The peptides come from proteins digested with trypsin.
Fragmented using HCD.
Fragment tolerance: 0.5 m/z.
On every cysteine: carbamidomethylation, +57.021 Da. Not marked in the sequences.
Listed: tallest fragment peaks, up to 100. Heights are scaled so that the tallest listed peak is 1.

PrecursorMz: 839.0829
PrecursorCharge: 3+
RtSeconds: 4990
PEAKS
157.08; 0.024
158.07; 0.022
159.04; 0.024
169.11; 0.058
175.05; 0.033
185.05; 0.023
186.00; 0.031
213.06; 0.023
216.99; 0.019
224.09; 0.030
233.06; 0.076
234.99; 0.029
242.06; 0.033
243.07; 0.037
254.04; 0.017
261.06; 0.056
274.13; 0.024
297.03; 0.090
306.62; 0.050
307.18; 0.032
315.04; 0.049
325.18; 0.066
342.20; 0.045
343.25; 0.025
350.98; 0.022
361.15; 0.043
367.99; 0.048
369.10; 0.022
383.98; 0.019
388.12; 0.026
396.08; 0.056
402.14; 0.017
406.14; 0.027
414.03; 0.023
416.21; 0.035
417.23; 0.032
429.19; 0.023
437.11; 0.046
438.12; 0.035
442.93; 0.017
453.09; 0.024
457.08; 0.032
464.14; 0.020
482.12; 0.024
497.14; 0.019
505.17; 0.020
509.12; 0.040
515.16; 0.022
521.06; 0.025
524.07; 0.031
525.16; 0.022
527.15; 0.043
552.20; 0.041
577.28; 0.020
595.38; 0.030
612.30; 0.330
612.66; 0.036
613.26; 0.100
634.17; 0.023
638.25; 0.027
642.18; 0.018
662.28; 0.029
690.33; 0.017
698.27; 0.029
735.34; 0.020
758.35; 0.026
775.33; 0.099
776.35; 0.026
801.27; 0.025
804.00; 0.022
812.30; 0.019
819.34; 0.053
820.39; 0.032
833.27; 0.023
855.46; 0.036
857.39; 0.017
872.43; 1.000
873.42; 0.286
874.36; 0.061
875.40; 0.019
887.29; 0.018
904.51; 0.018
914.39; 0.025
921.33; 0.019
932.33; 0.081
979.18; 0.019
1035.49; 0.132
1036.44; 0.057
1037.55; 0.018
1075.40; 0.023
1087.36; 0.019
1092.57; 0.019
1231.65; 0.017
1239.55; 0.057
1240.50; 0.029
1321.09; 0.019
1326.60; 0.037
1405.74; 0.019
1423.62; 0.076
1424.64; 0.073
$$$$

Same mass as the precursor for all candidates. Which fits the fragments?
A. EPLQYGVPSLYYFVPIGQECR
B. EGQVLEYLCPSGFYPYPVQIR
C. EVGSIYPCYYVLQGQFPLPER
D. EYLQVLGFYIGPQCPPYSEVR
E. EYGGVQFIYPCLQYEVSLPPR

B
For the b and y ions, the match counts are 6 for A, 19 for B, 4 for C, 4 for D and 6 for E.

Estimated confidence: 99%
Fragment matches: y1+ +R = 175.05; y3+ +QI = 416.21; y4+ +V = 515.16; y5+ +P = 612.30; y5++ = 306.62; y6+ +Y = 775.33; y6++ = 388.12; y7+ +P = 872.43; y8+ +Y = 1035.49; y10+ +GF = 1239.55; y11+ +S = 1326.60; y12+ +P = 1423.62; b3+ +EGQ = 315.04; b4+ +V = 414.03; b5+ +L = 527.15; b7+ +EY = 819.34; b8+ +L = 932.33; y6-NH3+ = 758.35; b3-H2O+ = 297.03; b4-H2O+ = 396.08; b6-H2O+ = 638.25; b7-H2O+ = 801.27; b8-H2O+ = 914.39; b9-NH3+ = 1075.40; a2+ = 159.04; y6+ iso1 = 776.35; b7+ iso1 = 820.39; y7+ iso1 = 873.42; y8+ iso1 = 1036.44; y10+ iso1 = 1240.50; y12+ iso1 = 1424.64